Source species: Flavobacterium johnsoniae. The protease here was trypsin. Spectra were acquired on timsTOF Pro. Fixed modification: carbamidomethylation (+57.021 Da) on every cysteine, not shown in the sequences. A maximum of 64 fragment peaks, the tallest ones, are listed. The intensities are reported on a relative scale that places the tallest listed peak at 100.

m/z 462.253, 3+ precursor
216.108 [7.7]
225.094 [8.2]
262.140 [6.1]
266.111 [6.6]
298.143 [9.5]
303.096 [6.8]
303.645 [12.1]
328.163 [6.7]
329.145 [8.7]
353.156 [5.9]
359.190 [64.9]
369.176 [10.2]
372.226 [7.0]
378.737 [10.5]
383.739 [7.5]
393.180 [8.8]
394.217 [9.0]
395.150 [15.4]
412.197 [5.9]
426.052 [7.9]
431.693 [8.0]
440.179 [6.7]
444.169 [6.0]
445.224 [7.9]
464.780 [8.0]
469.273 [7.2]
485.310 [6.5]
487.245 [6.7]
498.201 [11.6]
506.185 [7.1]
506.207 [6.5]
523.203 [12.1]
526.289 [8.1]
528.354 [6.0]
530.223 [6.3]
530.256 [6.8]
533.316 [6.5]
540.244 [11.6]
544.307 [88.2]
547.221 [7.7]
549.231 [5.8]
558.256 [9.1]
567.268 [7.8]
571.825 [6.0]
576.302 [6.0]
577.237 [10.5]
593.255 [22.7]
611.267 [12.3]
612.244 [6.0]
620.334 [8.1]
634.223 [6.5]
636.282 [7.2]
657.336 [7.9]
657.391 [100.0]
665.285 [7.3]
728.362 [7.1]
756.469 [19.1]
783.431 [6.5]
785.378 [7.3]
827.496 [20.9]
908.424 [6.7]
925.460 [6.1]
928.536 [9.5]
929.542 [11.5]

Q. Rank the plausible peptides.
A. {"QNDVTAVLGKPDK": "99%"}

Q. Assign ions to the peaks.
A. 657.391 = y6, 544.307 = y5, 359.190 = y3, 827.496 = y8, 756.469 = y7, 611.267 = b6-18, 540.244 = b5-18, 378.737 = y7^2, 928.536 = y9, 558.256 = b5, 329.145 = internal NDV, 225.094 = b2-18, 526.289 = y5-18, 620.334 = y12-17^2, 464.780 = y9^2, 469.273 = y4-18, 728.362 = b7, 530.256 = a5, 440.179 = b4-17, 262.140 = y2, 571.825 = y11^2

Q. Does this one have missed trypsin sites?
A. No missed sites.

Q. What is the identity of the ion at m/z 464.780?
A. The ion at m/z 464.780 is y9^2, corresponding to the last 9 residues (TAVLGKPDK), charge 2+.

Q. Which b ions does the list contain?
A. b5 and b7.

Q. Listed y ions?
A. y2, y3, y5, y6, y7, y8, y9 and y11.